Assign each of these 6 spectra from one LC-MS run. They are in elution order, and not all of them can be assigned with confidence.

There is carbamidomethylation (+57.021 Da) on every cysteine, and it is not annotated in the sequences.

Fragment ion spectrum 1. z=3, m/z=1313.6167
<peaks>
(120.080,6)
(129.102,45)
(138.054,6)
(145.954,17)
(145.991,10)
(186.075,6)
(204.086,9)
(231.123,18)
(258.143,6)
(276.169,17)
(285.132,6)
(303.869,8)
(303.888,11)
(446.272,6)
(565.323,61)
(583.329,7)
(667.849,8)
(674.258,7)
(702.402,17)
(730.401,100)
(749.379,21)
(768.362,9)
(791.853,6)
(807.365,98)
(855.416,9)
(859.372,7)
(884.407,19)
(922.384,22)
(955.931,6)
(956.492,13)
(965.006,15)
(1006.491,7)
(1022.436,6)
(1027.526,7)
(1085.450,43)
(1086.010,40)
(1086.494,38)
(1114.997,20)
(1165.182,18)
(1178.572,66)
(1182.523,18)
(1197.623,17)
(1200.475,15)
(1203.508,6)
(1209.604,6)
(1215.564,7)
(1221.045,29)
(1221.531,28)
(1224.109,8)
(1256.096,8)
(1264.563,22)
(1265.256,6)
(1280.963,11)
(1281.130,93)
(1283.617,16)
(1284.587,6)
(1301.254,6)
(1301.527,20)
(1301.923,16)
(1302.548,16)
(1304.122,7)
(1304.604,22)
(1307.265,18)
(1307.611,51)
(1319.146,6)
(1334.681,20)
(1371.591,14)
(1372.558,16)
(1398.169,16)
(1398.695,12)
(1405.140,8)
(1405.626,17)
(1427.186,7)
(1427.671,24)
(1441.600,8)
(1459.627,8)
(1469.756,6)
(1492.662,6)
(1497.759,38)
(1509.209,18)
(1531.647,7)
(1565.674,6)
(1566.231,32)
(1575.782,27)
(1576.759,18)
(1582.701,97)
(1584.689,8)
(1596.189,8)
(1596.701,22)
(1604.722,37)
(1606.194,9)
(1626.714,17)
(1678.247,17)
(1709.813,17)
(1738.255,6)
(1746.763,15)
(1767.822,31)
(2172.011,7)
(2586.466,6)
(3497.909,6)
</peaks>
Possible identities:
- LGFKHFPEAGIHYPDSTTGDGKPLATDYN[Deamidated]GNCSLEK isolated at M+1	probable, 90%
Calculated monoisotopic mass: 3936.8265 Da | Protein: NADH dehydrogenase [ubiquinone] 1 alpha subcomplex subunit 10, mitochondrial (NDUFA10, O95299)
Peak labels:
- 120.080: Imm-F
- 129.102: y1-H2O
- 258.143: y2-H2O
- 276.169: internal FK
- 285.132: internal HF
- 446.272: b4
- 565.323: b5-H2O
- 583.329: b5
- 667.849: b12^2
- 702.402: a6
- 730.401: b6
- 749.379: b13^2
- 791.853: y14^2
- 807.365: y7
- 855.416: b15^2
- 884.407: y16^2
- 922.384: y8
- 956.492: b8
- 1027.526: b9
- 1085.450: y9
- 1086.010: b20^2
- 1114.997: y21^2
- 1178.572: b22^2
- 1197.623: b11
- 1200.475: y10
- 1221.045: y23^2
- 1283.617: b24^2
- 1301.527: y11
- 1302.548: y24^2
- 1307.265: prec-H2O^3
- 1307.611: prec-NH3^3
- 1319.146: b25^2
- 1334.681: b12
- 1372.558: y12
- 1427.186: b27^2
- 1469.756: a13
- 1497.759: b13
- 1565.674: y14-NH3
- 1566.231: b29^2
- 1582.701: y14
- 1596.189: y30-NH3^2
- 1596.701: y30-NH3^2 13C
- 1604.722: y30^2
- 1678.247: y31^2
- 1709.813: b15
- 1738.255: y32-NH3^2
- 1746.763: y32^2
- 1767.822: y16

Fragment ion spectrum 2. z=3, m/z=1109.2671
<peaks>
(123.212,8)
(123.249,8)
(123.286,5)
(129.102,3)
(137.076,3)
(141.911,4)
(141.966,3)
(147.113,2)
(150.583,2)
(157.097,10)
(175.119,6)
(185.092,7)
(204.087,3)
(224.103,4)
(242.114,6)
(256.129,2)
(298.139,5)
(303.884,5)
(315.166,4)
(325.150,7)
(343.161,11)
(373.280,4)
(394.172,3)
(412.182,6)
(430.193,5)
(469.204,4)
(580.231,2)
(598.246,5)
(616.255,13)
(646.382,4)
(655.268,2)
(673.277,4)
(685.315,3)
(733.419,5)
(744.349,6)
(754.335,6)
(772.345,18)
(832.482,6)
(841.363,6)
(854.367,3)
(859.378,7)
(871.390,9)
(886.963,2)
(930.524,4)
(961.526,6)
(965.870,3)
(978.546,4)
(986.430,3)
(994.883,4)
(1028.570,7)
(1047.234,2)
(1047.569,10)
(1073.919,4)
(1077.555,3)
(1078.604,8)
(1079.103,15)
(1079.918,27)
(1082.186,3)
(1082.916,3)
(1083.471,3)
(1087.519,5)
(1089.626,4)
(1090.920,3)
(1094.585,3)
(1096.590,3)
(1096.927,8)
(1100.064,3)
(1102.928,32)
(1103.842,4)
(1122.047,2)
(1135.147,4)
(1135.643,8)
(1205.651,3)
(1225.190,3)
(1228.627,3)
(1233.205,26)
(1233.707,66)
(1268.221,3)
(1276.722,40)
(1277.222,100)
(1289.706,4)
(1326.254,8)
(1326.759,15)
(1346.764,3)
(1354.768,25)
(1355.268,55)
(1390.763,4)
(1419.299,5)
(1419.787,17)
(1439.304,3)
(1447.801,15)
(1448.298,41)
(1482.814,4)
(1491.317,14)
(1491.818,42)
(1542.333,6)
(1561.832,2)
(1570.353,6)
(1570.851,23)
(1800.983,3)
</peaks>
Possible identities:
- SPGTSGEGVSPVITVRPVNVTAEKEVSTGTVLR isolated at M+2	confident, 98%
Calculated monoisotopic mass: 3322.7732 Da | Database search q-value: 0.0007 | Protein: Filamin-A-interacting protein 1 (FILIP1, Q7Z7B0)
Peak labels:
- 157.097: a2
- 175.119: y1
- 185.092: b2
- 224.103: b3-H2O
- 242.114: b3
- 256.129: internal PGT
- 315.166: a4
- 325.150: b4-H2O
- 343.161: b4
- 412.182: b5-H2O
- 430.193: b5
- 469.204: b6-H2O
- 598.246: b7-H2O
- 616.255: b7
- 646.382: y6
- 655.268: b8-H2O
- 673.277: b8
- 733.419: y7
- 744.349: a9
- 754.335: b9-H2O
- 772.345: b9
- 832.482: y8
- 841.363: b10-H2O
- 859.378: b10
- 961.526: y9
- 978.546: y18^2
- 1047.234: y31^3
- 1047.569: y31^3 13C
- 1078.604: y20^2
- 1079.103: y20^2 13C
- 1089.626: y10
- 1102.928: prec-NH3^3
- 1135.147: y21^2
- 1135.643: y21^2 13C
- 1233.205: y23^2
- 1233.707: y23^2 13C
- 1276.722: y24^2
- 1277.222: y24^2 13C
- 1289.706: y12
- 1326.254: y25^2
- 1326.759: y25^2 13C
- 1354.768: y26^2
- 1355.268: y26^2 13C
- 1390.763: y13
- 1419.299: y27^2
- 1447.801: y28^2
- 1448.298: y28^2 13C
- 1482.814: y29-NH3^2
- 1491.317: y29^2
- 1491.818: y29^2 13C
- 1561.832: y31-NH3^2
- 1570.353: y31^2
- 1570.851: y31^2 13C

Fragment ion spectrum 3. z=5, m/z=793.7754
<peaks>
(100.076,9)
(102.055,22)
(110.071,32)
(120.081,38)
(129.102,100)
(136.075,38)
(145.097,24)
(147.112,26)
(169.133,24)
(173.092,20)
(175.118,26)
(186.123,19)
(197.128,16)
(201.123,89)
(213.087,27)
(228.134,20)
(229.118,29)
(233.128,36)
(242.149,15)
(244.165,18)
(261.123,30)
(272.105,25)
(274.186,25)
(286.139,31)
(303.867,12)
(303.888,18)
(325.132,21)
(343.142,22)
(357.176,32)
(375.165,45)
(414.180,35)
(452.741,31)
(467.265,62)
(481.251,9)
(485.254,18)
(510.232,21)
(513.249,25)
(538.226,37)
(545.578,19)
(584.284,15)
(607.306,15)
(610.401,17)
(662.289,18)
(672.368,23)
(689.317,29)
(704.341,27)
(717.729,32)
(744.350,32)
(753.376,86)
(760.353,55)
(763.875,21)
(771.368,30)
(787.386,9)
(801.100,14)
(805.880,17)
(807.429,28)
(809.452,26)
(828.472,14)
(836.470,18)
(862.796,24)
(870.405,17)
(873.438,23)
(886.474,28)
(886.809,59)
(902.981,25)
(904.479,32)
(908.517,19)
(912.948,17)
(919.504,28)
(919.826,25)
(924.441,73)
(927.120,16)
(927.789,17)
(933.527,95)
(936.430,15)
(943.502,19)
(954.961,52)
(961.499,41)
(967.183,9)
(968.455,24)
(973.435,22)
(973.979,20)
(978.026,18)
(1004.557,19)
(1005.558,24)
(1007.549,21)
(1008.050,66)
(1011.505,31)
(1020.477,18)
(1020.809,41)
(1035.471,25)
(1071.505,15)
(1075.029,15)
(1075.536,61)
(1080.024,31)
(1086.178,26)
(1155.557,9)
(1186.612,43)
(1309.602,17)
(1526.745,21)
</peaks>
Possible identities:
- ATPYNYPVPVRDDGNM[Oxidation]PDVPSHPQDPQGPSLEW[Dioxidation]LK	unlikely, 30%
- anything else	likely, 70%
Peak labels:
- 102.055: Imm-E
- 110.071: Imm-H
- 129.102: y1-H2O
- 136.075: Imm-Y
- 145.097: a2
- 147.112: y1
- 173.092: b2
- 242.149: a3
- 375.165: internal PYN
- 452.741: y7^2
- 481.251: y8^2
- 538.226: internal PYNY
- 584.284: y15^3
- 607.306: y4
- 662.289: internal PSHPQD
- 763.875: y13^2
- 807.429: y6
- 886.474: y7-H2O
- 904.479: y7
- 924.441: y16^2
- 961.499: y8
- 973.979: y17^2
- 1020.477: y27^3
- 1020.809: y27^3 13C
- 1071.505: y19-NH3^2
- 1080.024: y19^2
- 1186.612: y10
- 1526.745: y13

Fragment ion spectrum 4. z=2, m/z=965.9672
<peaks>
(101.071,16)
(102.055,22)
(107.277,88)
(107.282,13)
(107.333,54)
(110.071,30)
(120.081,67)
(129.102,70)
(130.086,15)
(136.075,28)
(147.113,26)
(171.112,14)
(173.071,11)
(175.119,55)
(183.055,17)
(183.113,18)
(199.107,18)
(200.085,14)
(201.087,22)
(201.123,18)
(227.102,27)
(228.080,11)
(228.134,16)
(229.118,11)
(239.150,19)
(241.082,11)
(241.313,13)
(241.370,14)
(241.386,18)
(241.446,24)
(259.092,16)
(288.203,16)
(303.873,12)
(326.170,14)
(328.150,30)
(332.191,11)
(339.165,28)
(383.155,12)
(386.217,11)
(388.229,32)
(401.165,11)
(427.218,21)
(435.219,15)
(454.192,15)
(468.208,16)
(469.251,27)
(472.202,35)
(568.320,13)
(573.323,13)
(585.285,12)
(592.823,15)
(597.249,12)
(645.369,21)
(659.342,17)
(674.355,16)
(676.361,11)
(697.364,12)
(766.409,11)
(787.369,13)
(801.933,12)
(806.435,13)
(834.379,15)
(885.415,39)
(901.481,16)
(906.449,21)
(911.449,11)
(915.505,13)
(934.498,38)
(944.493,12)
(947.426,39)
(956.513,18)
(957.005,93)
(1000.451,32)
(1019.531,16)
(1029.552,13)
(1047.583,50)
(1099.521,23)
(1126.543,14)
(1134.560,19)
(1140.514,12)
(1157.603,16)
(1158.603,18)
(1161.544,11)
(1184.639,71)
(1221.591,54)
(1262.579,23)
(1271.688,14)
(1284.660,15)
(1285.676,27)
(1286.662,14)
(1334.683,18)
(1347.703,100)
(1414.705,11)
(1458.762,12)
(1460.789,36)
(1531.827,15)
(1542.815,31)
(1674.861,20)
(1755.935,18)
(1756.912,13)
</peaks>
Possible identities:
- NLQ[Ammonia-loss]EEISDLTEQLGSSGK	unlikely, 35%
- anything else	likely, 65%
Peak labels:
- 101.071: Imm-Q
- 102.055: Imm-E
- 129.102: y1-H2O
- 130.086: y1-NH3
- 147.113: y1
- 228.134: b2
- 339.165: b3
- 435.219: y5
- 468.208: b4
- 597.249: b5
- 676.361: y7
- 906.449: y9
- 1019.531: y10
- 1134.560: y11
- 1221.591: y12
- 1334.683: y13

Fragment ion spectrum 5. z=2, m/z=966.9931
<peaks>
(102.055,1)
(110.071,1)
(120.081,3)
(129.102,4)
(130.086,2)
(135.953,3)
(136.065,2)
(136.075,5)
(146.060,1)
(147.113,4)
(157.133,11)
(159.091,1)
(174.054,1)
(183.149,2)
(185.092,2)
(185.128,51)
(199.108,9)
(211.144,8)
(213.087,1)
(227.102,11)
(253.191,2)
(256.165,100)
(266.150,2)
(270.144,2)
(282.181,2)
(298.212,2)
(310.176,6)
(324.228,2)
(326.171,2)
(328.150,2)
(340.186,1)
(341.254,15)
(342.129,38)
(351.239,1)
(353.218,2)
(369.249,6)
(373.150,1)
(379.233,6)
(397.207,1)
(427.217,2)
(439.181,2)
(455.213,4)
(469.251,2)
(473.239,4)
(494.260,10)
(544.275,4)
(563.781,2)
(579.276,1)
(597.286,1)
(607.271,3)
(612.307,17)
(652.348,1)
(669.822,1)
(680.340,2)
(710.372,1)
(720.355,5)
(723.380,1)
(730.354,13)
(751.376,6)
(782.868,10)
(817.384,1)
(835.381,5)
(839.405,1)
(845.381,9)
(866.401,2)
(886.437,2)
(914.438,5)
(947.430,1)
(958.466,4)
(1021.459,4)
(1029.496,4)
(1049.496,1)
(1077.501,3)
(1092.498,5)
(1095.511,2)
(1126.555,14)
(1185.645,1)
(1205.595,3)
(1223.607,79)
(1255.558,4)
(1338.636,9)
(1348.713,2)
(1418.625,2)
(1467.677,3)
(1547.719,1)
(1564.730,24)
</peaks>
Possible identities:
- LAALPEN[Deamidated]PPAIDWAYYK	confident, 99%
Calculated monoisotopic mass: 1931.9669 Da | Precursor error: +2.4 ppm | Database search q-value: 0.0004 | Protein: ATP synthase peripheral stalk subunit d, mitochondrial (ATP5PD, O75947)
Peak labels:
- 102.055: Imm-E
- 129.102: y1-H2O
- 130.086: y1-NH3
- 136.075: Imm-Y
- 147.113: y1
- 157.133: a2
- 159.091: Imm-W
- 183.149: internal LP-CO
- 185.092: internal N[Deamidated]P-CO
- 185.128: b2
- 199.108: internal PE-CO
- 211.144: internal LP
- 213.087: internal N[Deamidated]P
- 227.102: internal PE
- 256.165: b3
- 266.150: internal PPA
- 282.181: internal ALP
- 310.176: y2
- 340.186: internal LPE
- 341.254: a4
- 342.129: internal PEN[Deamidated]
- 351.239: b4-H2O
- 353.218: internal AALP
- 369.249: b4
- 373.150: internal DWA
- 379.233: internal PPAI
- 397.207: internal PAID
- 439.181: internal PEN[Deamidated]P
- 455.213: internal LPEN[Deamidated]
- 473.239: y3
- 494.260: internal PPAID
- 544.275: y4
- 563.781: y9^2
- 607.271: internal PEN[Deamidated]PPA
- 612.307: y10^2
- 669.822: y11^2
- 680.340: internal PPAIDW
- 710.372: b7
- 730.354: y5
- 782.868: y13^2
- 839.405: y14^2
- 845.381: y6
- 958.466: y7
- 1029.496: y8
- 1126.555: y9
- 1205.595: y10-H2O
- 1223.607: y10
- 1338.636: y11
- 1467.677: y12
- 1564.730: y13

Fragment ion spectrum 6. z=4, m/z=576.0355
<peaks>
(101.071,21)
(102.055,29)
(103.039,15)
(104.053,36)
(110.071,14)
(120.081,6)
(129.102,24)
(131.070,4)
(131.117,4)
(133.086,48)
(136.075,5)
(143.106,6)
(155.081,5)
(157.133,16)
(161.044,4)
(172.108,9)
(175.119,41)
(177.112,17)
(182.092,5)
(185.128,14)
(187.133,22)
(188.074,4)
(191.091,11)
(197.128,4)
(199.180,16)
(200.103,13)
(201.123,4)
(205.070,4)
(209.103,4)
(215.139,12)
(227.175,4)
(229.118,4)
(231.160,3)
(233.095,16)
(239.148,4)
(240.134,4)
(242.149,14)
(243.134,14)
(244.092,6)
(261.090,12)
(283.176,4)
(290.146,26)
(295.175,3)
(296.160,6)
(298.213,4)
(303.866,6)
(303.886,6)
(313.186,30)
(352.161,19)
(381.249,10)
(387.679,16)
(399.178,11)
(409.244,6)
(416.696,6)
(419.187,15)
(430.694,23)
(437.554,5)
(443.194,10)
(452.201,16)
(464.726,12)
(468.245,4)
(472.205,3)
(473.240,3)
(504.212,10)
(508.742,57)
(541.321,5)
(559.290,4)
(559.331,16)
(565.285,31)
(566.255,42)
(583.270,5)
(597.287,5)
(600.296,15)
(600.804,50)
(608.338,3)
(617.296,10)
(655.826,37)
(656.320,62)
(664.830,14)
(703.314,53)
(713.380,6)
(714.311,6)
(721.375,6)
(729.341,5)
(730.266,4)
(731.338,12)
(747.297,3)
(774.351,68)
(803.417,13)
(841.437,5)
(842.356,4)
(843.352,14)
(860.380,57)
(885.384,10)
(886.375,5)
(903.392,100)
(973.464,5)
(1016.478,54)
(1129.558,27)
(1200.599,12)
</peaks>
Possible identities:
- MEKDLNELQALIEAHFEN[Deamidated]R	confident, 99%
Calculated monoisotopic mass: 2300.1107 Da | Precursor error: +1.0 ppm | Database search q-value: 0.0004 | Protein: Troponin T, cardiac muscle (TNNT2, P45379)
Peak labels:
- 101.071: Imm-Q
- 102.055: Imm-E
- 104.053: Imm-M
- 110.071: Imm-H
- 120.081: Imm-F
- 157.133: internal AL-CO
- 172.108: internal QA-CO
- 175.119: y1
- 185.128: internal AL
- 199.180: internal LI-CO
- 200.103: internal QA
- 201.123: internal DL-CO
- 209.103: internal AH
- 215.139: internal EL-CO
- 227.175: internal LI
- 229.118: internal DL
- 233.095: a2
- 242.149: internal LQ
- 243.134: internal EL
- 244.092: internal NE
- 261.090: b2
- 290.146: y2
- 298.213: internal ALI
- 313.186: internal LQA
- 352.161: y5^2
- 387.679: y6^2
- 419.187: y3
- 430.694: b7^2
- 443.194: y7-H2O^2
- 452.201: y7^2
- 472.205: internal DLNE
- 504.212: b4
- 508.742: y8^2
- 565.285: y9^2
- 566.255: y4
- 600.804: y10^2
- 617.296: b5
- 655.826: y11-H2O^2
- 656.320: y11-NH3^2
- 664.830: y11^2
- 703.314: y5
- 714.311: b6-NH3
- 721.375: y12^2
- 731.338: b6
- 774.351: y6
- 843.352: b7-NH3
- 860.380: b7
- 885.384: y7-H2O
- 886.375: y7-NH3
- 903.392: y7
- 973.464: b8
- 1016.478: y8
- 1129.558: y9
- 1200.599: y10

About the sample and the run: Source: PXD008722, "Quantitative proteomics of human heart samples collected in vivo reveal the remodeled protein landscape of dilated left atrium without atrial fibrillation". Taxon: Homo sapiens. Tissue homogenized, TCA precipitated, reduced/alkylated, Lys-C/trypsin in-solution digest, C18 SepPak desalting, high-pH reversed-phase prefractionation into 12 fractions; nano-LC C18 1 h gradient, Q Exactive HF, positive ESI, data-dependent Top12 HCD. Sample conditions: material: right atrium biopsy; clinical group: mitral valve regurgitation; fraction: 9. For digestion, trypsin was used. MS/MS fragmentation: HCD.